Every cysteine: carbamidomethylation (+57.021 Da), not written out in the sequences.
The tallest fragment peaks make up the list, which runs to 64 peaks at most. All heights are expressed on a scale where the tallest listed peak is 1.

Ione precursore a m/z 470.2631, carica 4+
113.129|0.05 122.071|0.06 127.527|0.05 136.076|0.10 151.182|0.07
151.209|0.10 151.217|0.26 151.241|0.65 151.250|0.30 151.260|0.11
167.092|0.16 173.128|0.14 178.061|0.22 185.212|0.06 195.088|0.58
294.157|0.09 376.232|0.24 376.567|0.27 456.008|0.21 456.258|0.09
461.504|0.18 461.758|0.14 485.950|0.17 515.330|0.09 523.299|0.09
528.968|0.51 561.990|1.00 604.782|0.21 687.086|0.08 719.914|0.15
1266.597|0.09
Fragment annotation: 167.092 (a2), 195.088 (b2), 294.157 (b3), 376.232 (y9^3), 376.567 (y9^3 13C), 456.008 (y15^4), 456.258 (y15^4 13C), 485.950 (y12^3), 515.330 (y4), 528.968 (y13^3), 561.990 (y14^3), 719.914 (y12-17^2)
Peptide: GHVELSEARLRDVLQR
Match confidence: high
Modifications: none
Elemental formula: C79H136N28O25
Calculated mass: 1877.0231 Da
Precursor mass error: +0.1 ppm
Share of listed intensity explained: 55%
Cleavages seen: 6 of 15
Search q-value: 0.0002
From protein: Zinc finger CCCH-type antiviral protein 1-like (ZC3HAV1L, Q96H79)
Protein positions: 28-43
Residues the ladder does not order: L5-E7, A8-D12, V13-R16

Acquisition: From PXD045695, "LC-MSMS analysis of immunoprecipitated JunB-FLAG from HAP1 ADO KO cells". Organism: Homo sapiens. Flag-Trap immunoprecipitation of JUNB-FLAG, on-bead reduction (DTT), alkylation (chloroacetamide), overnight Arg-C digestion, C18 desalting; nanoLC (Ultimate 3000, EASY-spray) coupled to Orbitrap Eclipse, label-free DDA. Sample details: strain: HAP1; material: cells; genotype: ADO knockout, transfected with JUNB-FLAG plasmid; health: chronic myelogenous leukemia derived cell line; treatment: non-targeting control siRNA; dose: 25 nM siRNA; medium: IMDM; extract: JUNB-FLAG immunoprecipitation (Flag-Trap), Arg-C digest. Fragmentation was carried out by HCD, with Orbitrap Eclipse as the instrument.